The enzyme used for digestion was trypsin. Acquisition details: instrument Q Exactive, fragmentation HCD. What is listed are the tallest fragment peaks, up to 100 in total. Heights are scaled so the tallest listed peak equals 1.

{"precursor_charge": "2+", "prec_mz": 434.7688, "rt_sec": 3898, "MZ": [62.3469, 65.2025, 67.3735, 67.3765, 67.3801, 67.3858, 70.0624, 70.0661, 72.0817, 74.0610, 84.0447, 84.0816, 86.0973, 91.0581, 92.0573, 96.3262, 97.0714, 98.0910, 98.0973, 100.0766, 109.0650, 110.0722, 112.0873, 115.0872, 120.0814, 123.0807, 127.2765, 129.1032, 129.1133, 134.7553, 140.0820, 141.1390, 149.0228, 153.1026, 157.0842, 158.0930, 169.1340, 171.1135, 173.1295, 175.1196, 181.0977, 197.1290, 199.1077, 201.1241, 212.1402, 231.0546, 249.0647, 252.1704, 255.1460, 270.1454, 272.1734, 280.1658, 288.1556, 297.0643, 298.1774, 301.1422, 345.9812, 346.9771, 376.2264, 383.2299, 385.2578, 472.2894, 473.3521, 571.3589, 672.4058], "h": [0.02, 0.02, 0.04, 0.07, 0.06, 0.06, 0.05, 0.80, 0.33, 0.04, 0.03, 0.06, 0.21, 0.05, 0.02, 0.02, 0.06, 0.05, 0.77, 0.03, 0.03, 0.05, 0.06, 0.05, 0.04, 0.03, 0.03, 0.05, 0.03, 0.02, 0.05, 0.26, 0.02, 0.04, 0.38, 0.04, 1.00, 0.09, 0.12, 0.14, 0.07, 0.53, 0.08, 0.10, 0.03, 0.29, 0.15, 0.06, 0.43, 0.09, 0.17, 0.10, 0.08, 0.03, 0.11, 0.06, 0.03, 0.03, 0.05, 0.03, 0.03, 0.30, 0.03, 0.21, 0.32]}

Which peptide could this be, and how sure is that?
LSPVISPR (fairly high)

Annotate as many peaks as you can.
imm(P) at 70.0661, imm(V) at 72.0817, imm(L/I) at 86.0973, imm(R-NH3) at 112.0873, imm(R) at 129.1133, y_1-NH3 at 158.0930, a_2 at 173.1295, y_1 at 175.1196, b_2 at 201.1241, y_2-NH3 at 255.1460, y_2 at 272.1734, b_3-H2O at 280.1658, b_3 at 298.1774, y_4 at 472.2894, y_5 at 571.3589